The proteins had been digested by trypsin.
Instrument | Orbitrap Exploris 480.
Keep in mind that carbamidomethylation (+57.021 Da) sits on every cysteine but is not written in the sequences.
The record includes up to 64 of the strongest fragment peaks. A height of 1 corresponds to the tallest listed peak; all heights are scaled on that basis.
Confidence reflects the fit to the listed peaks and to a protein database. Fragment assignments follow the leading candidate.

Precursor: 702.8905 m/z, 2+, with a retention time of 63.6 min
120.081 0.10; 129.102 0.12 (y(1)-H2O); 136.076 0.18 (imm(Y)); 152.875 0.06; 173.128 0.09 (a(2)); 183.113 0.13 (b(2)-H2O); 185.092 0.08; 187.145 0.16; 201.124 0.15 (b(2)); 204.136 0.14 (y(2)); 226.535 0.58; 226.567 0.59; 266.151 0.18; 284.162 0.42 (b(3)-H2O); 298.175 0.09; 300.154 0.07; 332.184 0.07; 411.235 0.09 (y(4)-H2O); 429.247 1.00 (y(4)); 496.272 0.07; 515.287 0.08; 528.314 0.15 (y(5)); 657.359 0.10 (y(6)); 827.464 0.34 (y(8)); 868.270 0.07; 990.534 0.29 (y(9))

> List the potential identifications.
#1 VTTLYGIEVPQGK 0.99

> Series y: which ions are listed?
y2, y4, y5, y6, y8 and y9.

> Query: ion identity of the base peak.
The ion y(4) accounts for m/z 429.247: the last 4 residues (PQGK), charge 1+.

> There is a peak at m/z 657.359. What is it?
The signal at m/z 657.359 corresponds to y(6), namely the last 6 residues (EVPQGK), charge 1+.